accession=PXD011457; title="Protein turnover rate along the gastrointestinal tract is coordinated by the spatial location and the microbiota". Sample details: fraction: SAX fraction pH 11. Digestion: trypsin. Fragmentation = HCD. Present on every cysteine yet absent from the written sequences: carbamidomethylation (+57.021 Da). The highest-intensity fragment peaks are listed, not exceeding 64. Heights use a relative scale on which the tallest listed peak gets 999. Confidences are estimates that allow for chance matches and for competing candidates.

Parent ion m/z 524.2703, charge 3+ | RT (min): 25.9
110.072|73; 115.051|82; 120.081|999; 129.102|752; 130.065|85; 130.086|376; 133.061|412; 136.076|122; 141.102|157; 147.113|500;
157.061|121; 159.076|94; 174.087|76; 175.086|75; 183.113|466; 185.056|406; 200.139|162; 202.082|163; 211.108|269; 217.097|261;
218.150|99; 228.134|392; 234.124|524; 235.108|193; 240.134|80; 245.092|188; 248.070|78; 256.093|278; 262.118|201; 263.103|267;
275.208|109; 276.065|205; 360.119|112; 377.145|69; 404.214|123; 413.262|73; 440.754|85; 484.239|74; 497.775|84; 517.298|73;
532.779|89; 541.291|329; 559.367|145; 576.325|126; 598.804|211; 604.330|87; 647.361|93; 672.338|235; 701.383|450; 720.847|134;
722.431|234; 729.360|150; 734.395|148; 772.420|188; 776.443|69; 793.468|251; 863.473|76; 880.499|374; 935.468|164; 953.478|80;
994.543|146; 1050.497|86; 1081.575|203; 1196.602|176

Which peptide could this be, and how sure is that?
INFDSNSAYRQKK
Certainty: firm

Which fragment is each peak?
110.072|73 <unassigned>; 115.051|82 <unassigned>; 120.081|999 <Imm-F>; 129.102|752 <y1-18>; 130.065|85 <unassigned>; 130.086|376 <y1-17>; 133.061|412 <unassigned>; 136.076|122 <Imm-Y>; 141.102|157 <unassigned>; 147.113|500 <y1>;
157.061|121 <unassigned>; 159.076|94 <SA internal>; 174.087|76 <SN-28 internal>; 175.086|75 <unassigned>; 183.113|466 <unassigned>; 185.056|406 <unassigned>; 200.139|162 <a2>; 202.082|163 <SN internal>; 211.108|269 <b2-17>; 217.097|261 <unassigned>;
218.150|99 <unassigned>; 228.134|392 <b2>; 234.124|524 <NF-28 internal>; 235.108|193 <AY internal>; 240.134|80 <unassigned>; 245.092|188 <unassigned>; 248.070|78 <unassigned>; 256.093|278 <unassigned>; 262.118|201 <NF internal>; 263.103|267 <FD internal>;
275.208|109 <y2>; 276.065|205 <unassigned>; 360.119|112 <unassigned>; 377.145|69 <NFD internal>; 404.214|123 <unassigned>; 413.262|73 <RQK internal>; 440.754|85 <y7^2+>; 484.239|74 <unassigned>; 497.775|84 <y8^2+>; 517.298|73 <unassigned>;
532.779|89 <y9-17^2+>; 541.291|329 <y9^2+>; 559.367|145 <y4>; 576.325|126 <YRQK internal>; 598.804|211 <y10^2+>; 604.330|87 <unassigned>; 647.361|93 <unassigned>; 672.338|235 <y11^2+>; 701.383|450 <unassigned>; 720.847|134 <y12-17^2+>;
722.431|234 <y5>; 729.360|150 <y12^2+>; 734.395|148 <unassigned>; 772.420|188 <unassigned>; 776.443|69 <y6-17>; 793.468|251 <y6>; 863.473|76 <y7-17>; 880.499|374 <y7>; 935.468|164 <unassigned>; 953.478|80 <unassigned>;
994.543|146 <y8>; 1050.497|86 <unassigned>; 1081.575|203 <y9>; 1196.602|176 <y10>

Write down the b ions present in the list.
b2.